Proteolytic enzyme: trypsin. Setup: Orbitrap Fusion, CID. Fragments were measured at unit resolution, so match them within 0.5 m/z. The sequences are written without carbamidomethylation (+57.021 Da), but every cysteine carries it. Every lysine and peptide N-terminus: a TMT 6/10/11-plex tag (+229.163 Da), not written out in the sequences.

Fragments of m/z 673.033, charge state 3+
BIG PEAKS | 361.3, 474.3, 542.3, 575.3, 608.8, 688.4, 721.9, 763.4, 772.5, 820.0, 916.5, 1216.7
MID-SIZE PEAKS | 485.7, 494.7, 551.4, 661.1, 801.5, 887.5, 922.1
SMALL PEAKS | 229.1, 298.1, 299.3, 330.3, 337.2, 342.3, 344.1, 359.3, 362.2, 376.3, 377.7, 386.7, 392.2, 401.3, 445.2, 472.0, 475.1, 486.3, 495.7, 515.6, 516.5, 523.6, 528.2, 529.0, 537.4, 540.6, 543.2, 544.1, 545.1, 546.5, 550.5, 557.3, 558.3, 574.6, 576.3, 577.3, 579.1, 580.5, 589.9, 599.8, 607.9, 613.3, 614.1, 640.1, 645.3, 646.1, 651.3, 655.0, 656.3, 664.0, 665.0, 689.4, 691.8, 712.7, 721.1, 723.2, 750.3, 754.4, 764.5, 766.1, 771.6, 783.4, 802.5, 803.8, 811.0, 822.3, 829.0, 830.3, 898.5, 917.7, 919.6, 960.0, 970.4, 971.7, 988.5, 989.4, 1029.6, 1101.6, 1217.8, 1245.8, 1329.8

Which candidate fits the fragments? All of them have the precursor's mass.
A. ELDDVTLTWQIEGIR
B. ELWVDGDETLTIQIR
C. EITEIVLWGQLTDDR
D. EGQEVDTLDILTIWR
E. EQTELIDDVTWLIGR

Result: D, EGQEVDTLDILTIWR. Number of matched b and y ions: 8 for A, 5 for B, 5 for C, 19 for D and 6 for E.

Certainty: near certain
Marked peaks: 361.3: y2; 362.2: y2+i; 474.3: y3; 475.1: y3+i; 485.7: b7-18(2+); 494.7: b7(2+); 542.3: b8-18(2+); 544.1: b3; 545.1: b3+i; 551.4: b8(2+); 558.3: y4-17; 575.3: y4; 576.3: y4+i; 599.8: b9-18(2+); 608.8: b9(2+); 656.3: b4-17 or b10-18(2+); 664.0: y11-18(2+); 688.4: y5; 689.4: y5+i; 721.9: b11(2+); 754.4: b5-18; 763.4: b12-18(2+); 772.5: b5 or b12(2+); 801.5: y6 or y13(2+); 820.0: b13-18(2+); 829.0: b13(2+); 887.5: b6; 898.5: y7-18; 916.5: y7; 917.7: y7+i; 922.1: b14(2+); 970.4: b7-18; 988.5: b7; 989.4: b7+i; 1029.6: y8; 1216.7: b9; 1217.8: b9+i; 1245.8: y10; 1329.8: b10